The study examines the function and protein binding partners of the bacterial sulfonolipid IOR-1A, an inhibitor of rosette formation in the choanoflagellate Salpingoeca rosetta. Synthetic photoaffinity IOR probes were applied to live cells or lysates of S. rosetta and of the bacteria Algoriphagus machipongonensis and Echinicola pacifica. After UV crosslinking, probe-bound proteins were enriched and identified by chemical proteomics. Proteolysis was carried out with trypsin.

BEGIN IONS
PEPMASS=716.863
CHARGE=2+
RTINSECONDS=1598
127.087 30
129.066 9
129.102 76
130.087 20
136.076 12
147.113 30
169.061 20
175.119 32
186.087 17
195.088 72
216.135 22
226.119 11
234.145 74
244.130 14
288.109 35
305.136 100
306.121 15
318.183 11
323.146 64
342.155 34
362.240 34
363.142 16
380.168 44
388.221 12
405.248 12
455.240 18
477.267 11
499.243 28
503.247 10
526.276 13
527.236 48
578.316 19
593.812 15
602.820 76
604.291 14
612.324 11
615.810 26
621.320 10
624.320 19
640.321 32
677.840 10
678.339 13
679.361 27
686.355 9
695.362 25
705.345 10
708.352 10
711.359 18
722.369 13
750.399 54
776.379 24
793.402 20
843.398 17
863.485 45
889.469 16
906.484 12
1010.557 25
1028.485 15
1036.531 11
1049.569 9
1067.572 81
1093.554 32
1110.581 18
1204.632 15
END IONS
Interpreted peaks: [(147.11, "y1"), (234.15, "y2"), (405.25, "y3"), (621.32, "y5"), (722.37, "y6"), (793.40, "y7"), (906.48, "y8"), (1110.58, "y10"), (624.32, "y11++"), (186.09, "b2"), (323.15, "b3"), (380.17, "b4"), (527.24, "b5"), (640.32, "b6"), (711.36, "b7"), (1028.49, "b10"), (129.10, "y1-H2O"), (130.09, "y1-NH3"), (216.14, "y2-H2O"), (388.22, "y3-NH3"), (503.25, "y4-NH3"), (604.29, "y5-NH3"), (705.35, "y6-NH3"), (776.38, "y7-NH3"), (889.47, "y8-NH3"), (1036.53, "y9-NH3"), (1093.55, "y10-NH3"), (615.81, "y11-NH3++"), (169.06, "b2-NH3"), (305.14, "b3-H2O"), (306.12, "b3-NH3"), (363.14, "b4-NH3"), (499.24, "a5"), (612.32, "a6"), (708.35, "precursor-NH3++"), (195.09, "int(HG)"), (318.18, "int(GFI)"), (342.16, "int(HGF)"), (455.24, "int(HGFI)")]
Proposed peptide: GQHGFIATTDK(+43.01)SK
Reliability: 0.85
PTMs: carbamylation on K11
Monoisotopic mass: 1431.7106 Da
Backbone bonds with an ion: 10 of 12
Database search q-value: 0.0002
Source protein: Fascin (PTSG_05707, F2UAZ6)
Organism: Salpingoeca rosetta
Neutral mass: 1431.711 Da